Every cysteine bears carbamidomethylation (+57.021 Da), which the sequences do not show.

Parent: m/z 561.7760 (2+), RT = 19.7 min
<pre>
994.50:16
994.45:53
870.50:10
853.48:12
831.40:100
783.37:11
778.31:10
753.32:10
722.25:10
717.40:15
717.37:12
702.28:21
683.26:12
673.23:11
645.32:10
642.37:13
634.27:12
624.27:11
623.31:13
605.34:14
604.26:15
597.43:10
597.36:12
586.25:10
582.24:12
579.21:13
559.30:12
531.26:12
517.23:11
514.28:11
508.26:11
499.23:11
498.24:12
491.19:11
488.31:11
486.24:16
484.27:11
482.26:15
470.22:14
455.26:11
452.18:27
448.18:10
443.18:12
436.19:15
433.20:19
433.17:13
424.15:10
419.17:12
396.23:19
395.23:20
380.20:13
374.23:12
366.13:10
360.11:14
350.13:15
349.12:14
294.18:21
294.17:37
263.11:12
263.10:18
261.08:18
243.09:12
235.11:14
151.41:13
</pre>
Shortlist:
1. KYADYSTFK, confident
Elemental formula: C53H75N11O16 | Calculated monoisotopic mass: 1121.5393 Da | Precursor mass error: -1.7 ppm | Matched intensity: 16% | Backbone bonds with an ion: 5 of 8 | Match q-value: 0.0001 | Observed mass: 1121.537 Da
Peak annotations: 294.18 is y2 | 350.13 is internal YAD | 366.13 is internal DYS | 395.23 is y3 | 482.26 is y4 | 624.27 is b5-NH3 | 645.32 is y5 | 994.45 is y8

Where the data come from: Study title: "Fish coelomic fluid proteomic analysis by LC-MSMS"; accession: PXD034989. Enzyme used for proteolysis: trypsin. Acquisition instrument: timsTOF Pro.